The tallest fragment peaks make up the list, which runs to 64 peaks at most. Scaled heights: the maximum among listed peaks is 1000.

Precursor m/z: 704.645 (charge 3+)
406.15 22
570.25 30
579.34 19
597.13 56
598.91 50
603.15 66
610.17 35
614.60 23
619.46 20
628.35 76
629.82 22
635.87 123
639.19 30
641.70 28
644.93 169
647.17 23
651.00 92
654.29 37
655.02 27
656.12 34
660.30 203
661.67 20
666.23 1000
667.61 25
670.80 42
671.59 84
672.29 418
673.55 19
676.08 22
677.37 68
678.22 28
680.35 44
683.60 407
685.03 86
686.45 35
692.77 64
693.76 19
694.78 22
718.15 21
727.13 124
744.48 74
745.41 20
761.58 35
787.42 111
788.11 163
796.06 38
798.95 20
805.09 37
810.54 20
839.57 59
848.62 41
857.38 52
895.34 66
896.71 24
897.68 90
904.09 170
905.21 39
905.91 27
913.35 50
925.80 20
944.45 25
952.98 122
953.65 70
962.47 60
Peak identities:
744.48: y7
727.13: y13++
897.68: y16++
406.15: b3
660.30: b5
685.03: b11++
952.98: y17-H2O++
635.87: b11-H3PO4++ or y17-H2O+++
672.29: parent-H3PO4+++
745.41: y7 13C
Sequence: (+42.01)-M(+15.99)ESSS(+79.97)PHHSHIVEVNVGK
Probability: 90%
Close rivals: (+42.01)-M(+15.99)ESS(+79.97)SPHHSHIVEVNVGK [5%]
Positional isomers that this scan does not fully resolve.
Modifications: acetylation on the N-terminus, oxidation on M1 and phosphorylation on S5
Monoisotopic mass: 2110.9143 Da
Intensity explained: 25%
Cleavages seen: 4 of 17
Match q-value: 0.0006
From protein: Metal tolerance protein 1 (MTP1, Q9ZT63)
Residues: 1-18
Precursor neutral mass: 2110.913 Da
Residues the ladder does not order: M1-E2, S4-S5, P6-I11, V12-K18

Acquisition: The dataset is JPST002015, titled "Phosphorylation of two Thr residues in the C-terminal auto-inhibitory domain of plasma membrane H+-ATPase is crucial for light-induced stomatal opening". Derived from Arabidopsis thaliana. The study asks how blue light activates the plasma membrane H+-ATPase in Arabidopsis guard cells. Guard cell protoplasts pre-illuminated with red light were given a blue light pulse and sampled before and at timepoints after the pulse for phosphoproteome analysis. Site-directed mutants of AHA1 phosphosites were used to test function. Experimental condition: material: guard cell protoplasts; extract: phosphopeptides (HAMMOC enrichment). Enzyme used for proteolysis: trypsin. The peptides were measured on LTQ Orbitrap. Expect fragment mass errors of up to 0.5 m/z.